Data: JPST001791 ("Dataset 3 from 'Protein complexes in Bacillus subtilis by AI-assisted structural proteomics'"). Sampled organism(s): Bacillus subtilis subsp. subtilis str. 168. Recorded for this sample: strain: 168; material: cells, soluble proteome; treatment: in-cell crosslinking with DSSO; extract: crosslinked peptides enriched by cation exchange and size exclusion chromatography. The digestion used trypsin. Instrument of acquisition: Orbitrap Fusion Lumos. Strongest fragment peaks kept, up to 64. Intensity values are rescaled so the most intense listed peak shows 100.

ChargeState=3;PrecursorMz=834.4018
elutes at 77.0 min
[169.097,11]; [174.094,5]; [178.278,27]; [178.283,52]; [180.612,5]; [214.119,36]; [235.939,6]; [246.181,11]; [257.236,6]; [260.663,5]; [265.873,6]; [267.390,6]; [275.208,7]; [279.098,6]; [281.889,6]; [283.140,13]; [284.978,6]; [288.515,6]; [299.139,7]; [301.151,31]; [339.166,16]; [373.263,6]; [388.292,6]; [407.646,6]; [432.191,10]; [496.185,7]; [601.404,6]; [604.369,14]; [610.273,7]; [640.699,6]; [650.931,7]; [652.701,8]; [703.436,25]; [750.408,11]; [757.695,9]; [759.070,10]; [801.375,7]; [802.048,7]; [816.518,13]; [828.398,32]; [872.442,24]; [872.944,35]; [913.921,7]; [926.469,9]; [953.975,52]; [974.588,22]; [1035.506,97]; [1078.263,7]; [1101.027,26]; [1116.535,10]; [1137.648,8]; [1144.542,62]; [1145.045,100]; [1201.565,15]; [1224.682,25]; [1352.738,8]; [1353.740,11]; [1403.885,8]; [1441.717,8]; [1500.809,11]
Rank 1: VNSMYYDEFQSYSAIVSELKK (99%)
Molecular formula: C113H169N25O37S
Monoisotopic mass: 2500.1832 Da
Precursor mass error: +0.2 ppm
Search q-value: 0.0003
Protein match: Uncharacterized protein YydD (yydD, Q45598)
Position in protein: 416-436
Organism: Bacillus subtilis
Precursor neutral mass: 2500.184 Da
Fragment matches: y2 (275.21), y3 (388.29), y5 (604.37), y6 (703.44), y7 (816.52), y9 (974.59), y10 (1137.65), y11 (1224.68), y12 (1352.74), y13^2 (750.41), y15^2 (872.44), y16^2 (953.98), y17^2 (1035.51), y18^2 (1101.03), y19^2 (1144.54), y20^2 (1201.57), y20^3 (801.38), b2 (214.12), b3 (301.15), b4 (432.19), b3-H2O (283.14), prec-H2O^3 (828.40), internal-YD (279.10), internal-NSMY (496.19), y15^2 M+1 (872.94), y19^2 M+1 (1145.05), y12 M+1 (1353.74)